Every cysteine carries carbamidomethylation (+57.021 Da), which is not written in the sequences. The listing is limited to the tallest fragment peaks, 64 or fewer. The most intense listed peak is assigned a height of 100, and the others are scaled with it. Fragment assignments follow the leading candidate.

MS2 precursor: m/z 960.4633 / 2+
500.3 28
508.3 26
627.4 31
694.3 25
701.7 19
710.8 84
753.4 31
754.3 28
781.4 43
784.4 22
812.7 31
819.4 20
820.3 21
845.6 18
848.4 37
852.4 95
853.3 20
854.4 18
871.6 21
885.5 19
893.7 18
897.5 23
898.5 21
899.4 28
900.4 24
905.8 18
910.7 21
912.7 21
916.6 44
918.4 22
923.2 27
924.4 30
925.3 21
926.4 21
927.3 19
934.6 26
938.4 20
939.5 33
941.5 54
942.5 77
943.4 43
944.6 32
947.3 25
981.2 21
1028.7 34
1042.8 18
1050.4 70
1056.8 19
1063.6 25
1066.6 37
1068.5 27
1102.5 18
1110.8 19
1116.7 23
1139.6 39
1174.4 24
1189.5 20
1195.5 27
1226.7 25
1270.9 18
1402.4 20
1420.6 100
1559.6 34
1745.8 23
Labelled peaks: 500.3 (b5) | 508.3 (y3) | 694.3 (y5) | 710.8 (y13^2+) | 781.4 (y6) | 784.4 (y14^2+) | 812.7 (y15^2+) | 848.4 (y16^2+) | 852.4 (y7) | 853.3 (y7 isotope) | 938.4 (b10-NH3) | 1050.4 (b11-H2O) | 1066.6 (y9) | 1068.5 (b11) | 1139.6 (b12) | 1195.5 (y10) | 1226.7 (b13) | 1420.6 (y13) | 1559.6 (b16) | 1745.8 (b17)
Peptide call: (pyro)-QIAGFPGAETIASDAFWR (high)
Modifications: cyclisation to pyroglutamate on the N-terminus
Calculated monoisotopic mass: 1918.9214 Da
Matched intensity: 42%
Bonds covered: 12 of 17
Neutral mass: 1918.912 Da
Order taken from the database: Q1-I2, P6-A8, T10-I11, D14-A15

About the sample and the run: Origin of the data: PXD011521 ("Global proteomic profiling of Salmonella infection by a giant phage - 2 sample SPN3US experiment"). Proteins were subjected to digestion with trypsin. The mass spectrometer was LTQ Orbitrap Velos. Expect fragment mass errors of up to 0.5 m/z.